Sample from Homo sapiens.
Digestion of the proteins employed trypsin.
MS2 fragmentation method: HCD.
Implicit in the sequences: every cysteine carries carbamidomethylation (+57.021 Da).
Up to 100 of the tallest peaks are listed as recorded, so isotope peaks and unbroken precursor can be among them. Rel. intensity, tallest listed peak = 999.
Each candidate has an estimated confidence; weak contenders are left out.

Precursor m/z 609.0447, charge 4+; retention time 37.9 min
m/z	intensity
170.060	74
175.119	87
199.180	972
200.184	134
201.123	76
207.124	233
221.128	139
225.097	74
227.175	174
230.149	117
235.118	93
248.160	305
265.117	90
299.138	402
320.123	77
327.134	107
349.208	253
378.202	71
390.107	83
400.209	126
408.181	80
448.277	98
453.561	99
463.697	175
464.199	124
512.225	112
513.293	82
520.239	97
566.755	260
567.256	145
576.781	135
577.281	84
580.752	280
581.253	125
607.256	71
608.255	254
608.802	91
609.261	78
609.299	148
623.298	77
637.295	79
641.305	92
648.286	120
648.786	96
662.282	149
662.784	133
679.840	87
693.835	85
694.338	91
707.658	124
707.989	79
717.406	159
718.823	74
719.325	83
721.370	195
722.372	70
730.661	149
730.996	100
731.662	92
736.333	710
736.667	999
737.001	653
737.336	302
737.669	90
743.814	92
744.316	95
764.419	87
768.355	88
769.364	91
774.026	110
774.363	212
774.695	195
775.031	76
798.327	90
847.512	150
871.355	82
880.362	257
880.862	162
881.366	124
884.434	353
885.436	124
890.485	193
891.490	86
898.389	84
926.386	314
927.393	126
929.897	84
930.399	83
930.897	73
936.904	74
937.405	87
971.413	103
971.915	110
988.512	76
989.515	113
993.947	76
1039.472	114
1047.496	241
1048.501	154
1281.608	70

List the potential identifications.
LISHRECQQPHYYGSEVTTK [firm]

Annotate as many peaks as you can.
736.667 = y18+++ M+1, 199.180 = a2, 736.333 = y18+++, 737.001 = y18+++ M+2, 884.434 = y8, 248.160 = y2, 737.336 = y18+++ M+3, 349.208 = y3, 1047.496 = y9, 774.363 = y19+++ M+1, 721.370 = y7, 774.695 = y19+++ M+2, 227.175 = b2, 1048.501 = y9 M+1, 576.781 = b9++, 200.184 = a2 M+1, 885.436 = y8 M+1, 230.149 = y2-H2O, 774.026 = y19+++, 448.277 = y4, 641.305 = y11++, 694.338 = b11++ M+1, 769.364 = y13++, 693.835 = b11++, 577.281 = b9++ M+1, 775.031 = y19+++ M+3, 722.372 = y7 M+1, 1281.608 = y11

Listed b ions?
b2, b9 and b11.

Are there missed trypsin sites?
1: after R5.

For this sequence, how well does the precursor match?
By calculation the m/z is 609.0458, which means an error of -1.9 ppm.